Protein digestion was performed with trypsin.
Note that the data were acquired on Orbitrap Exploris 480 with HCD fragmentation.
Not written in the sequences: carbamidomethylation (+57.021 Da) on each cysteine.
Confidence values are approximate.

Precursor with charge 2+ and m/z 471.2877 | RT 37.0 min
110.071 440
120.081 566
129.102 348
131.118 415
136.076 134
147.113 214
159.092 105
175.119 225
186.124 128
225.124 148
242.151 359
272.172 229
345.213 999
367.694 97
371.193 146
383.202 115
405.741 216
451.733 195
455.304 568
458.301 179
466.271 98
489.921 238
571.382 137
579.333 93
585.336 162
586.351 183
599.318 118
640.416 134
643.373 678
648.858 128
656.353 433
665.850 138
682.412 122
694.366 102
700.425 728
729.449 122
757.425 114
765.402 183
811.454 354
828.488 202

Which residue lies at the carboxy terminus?
It is lysine (K).

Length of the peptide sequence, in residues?
It has 8 residues.

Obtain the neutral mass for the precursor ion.
940.561 Da = 2 × (m/z − 1.00728).

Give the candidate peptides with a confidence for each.
LQELLPTK - 0.99

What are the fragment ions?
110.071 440 ?
120.081 566 ?
129.102 348 y1-H2O
131.118 415 ?
136.076 134 ?
147.113 214 y1
159.092 105 ?
175.119 225 ?
186.124 128 ?
225.124 148 b2-NH3
242.151 359 b2
272.172 229 ?
345.213 999 y3
367.694 97 ?
371.193 146 b3
383.202 115 ?
405.741 216 y7-H2O 2+
451.733 195 ?
455.304 568 ?
458.301 179 y4
466.271 98 b4-H2O
489.921 238 ?
571.382 137 y5
579.333 93 ?
585.336 162 ?
586.351 183 ?
599.318 118 ?
640.416 134 ?
643.373 678 ?
648.858 128 ?
656.353 433 ?
665.850 138 ?
682.412 122 y6-H2O
694.366 102 ?
700.425 728 y6
729.449 122 ?
757.425 114 ?
765.402 183 ?
811.454 354 y7-NH3
828.488 202 y7

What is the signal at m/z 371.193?
The annotation at m/z 371.193 is b3, which stands for the first 3 residues (LQE), charge 1+.

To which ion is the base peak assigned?
The peak at m/z 345.213 belongs to y3, i.e. the last 3 residues (PTK), charge 1+.

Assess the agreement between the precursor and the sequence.
The calculated m/z comes out at 471.2869, for an error of +1.6 ppm.